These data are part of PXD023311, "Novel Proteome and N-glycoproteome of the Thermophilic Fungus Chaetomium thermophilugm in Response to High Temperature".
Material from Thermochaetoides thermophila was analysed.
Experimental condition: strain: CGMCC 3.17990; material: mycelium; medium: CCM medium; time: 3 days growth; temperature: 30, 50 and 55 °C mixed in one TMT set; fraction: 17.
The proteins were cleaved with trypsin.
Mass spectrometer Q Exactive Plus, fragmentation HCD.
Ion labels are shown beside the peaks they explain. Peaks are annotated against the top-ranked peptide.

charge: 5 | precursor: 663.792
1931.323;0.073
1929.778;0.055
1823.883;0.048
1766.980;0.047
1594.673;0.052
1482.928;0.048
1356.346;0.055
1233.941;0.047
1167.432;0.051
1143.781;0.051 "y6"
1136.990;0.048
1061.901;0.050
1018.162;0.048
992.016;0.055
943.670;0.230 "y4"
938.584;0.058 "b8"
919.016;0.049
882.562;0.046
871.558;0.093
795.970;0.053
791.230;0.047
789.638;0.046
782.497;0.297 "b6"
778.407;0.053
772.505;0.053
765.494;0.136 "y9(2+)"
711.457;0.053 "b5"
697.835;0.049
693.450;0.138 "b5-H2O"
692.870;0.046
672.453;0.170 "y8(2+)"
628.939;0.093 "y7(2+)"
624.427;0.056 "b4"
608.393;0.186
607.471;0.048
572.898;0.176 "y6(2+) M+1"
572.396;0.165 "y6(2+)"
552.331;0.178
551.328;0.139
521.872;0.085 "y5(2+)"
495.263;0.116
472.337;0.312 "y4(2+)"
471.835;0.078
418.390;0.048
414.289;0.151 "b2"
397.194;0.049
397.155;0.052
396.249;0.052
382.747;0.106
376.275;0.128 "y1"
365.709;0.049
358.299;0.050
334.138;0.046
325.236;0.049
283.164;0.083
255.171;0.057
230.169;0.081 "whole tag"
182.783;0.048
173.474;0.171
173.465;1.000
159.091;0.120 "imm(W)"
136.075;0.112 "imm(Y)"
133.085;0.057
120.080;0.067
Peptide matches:
1. (+229.16)-AIPLSAVGYTGDSNPLWSITVPLK(+229.16)K(+229.16), probability 99%
Mods: a TMT 6/10/11-plex tag on the N-terminus, a TMT 6/10/11-plex tag on K24 and a TMT 6/10/11-plex tag on K25 | Molecular formula: C146[13C]12H255N32[15N]3O41 | Calculated monoisotopic mass: 3313.9258 Da | Intensity explained: 40% | Cleavages seen: 12 of 24 | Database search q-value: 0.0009 | Organism: Chaetomium thermophilum